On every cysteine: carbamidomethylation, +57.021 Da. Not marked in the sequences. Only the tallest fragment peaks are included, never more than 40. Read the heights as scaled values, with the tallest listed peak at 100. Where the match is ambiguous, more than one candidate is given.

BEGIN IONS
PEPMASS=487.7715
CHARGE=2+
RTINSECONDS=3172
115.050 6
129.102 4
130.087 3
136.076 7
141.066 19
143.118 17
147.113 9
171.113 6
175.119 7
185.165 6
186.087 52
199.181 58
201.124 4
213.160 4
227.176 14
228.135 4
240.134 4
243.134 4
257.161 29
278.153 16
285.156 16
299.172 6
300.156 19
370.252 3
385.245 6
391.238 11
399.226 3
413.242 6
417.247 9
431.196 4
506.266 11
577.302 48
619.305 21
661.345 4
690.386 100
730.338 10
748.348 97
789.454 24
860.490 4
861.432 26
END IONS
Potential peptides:
1) GGAVLADIMK [confident, 99%]
Modifications: none
Chemical formula: C42H75N11O13S
Intensity explained: 58%
Bonds covered: 8 of 9
Organism: Mus musculus
Precursor neutral mass: 973.528 Da
Peak labels:
y1 147.113
y2 278.153
y3 391.238
y4 506.266
y5 577.302
y6 690.386
y7 789.454
y8 860.490
b2 115.050
b3 186.087
b4 285.156
y1-H2O 129.102
y1-NH3 130.087
a4 257.161
internal-AV-CO 143.118
internal-AV 171.113
internal-VL-CO 185.165
internal-VL 213.160
internal-GAV 228.135
internal-LAD 300.156
internal-VLAD 399.226
internal-LADI 413.242
internal-ADIM 431.196

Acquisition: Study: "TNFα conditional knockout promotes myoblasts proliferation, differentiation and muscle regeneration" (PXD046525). Taxon: Mus musculus. Cleaved with trypsin. Which instrument and fragmentation? Orbitrap Exploris 480 and HCD.